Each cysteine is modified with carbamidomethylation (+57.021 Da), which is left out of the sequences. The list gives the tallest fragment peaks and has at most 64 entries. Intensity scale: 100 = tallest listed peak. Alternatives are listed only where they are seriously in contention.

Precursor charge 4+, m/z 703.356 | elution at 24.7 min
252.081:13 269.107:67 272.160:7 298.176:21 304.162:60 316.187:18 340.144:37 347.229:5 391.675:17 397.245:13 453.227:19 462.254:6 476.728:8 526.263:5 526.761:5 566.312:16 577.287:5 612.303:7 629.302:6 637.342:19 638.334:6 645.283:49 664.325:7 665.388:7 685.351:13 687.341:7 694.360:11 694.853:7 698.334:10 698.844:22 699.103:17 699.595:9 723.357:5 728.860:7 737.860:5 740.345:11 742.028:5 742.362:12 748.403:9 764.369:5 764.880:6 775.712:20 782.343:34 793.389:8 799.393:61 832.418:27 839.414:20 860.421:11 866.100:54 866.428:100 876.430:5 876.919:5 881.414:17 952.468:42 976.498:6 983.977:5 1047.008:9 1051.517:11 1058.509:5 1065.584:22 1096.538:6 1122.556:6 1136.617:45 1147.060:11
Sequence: TLTVATTRPETMLGDTAVAVHPEDER 99%
Modifications: none
Elemental formula: C118H196N34O43S
Calculated mass: 2809.3916 Da
Share of listed intensity explained: 53%
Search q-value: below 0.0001
Source protein: Valine--tRNA ligase (valS, Q1D3Z2)
Protein positions: 216-241
Taxon: Myxococcus xanthus
Order not shown by the fragments: T1-L2, T7-L13, G14-D15, P22-D24, E25-R26
Assignments: 866.428 is y24+++ M+1, 799.393 is y22+++, 304.162 is y2+, 866.100 is y24+++, 645.283 is y5+, 782.343 is y6+, 832.418 is y23+++, 298.176 is b3-H2O+, 775.712 is y21+++, 316.187 is b3+, 391.675 is y6++, 881.414 is y7+, 699.103 is precursor-NH3++++, 397.245 is b4-H2O+, 742.362 is y20+++ M+1, 1051.517 is y9+, 698.334 is y13++, 476.728 is y8++, 612.303 is y11++, 272.160 is TVA internal, 1122.556 is y10+, 629.302 is PETMLG internal, 526.761 is y9++ M+1, 526.263 is y9++, 742.028 is y20+++

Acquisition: Derived from Myxococcus xanthus DK 1622. Sample conditions: strain: DK1622 background; material: cells. Cleavage enzyme: trypsin. MS instrument: Orbitrap Exploris 480 | fragmentation: HCD.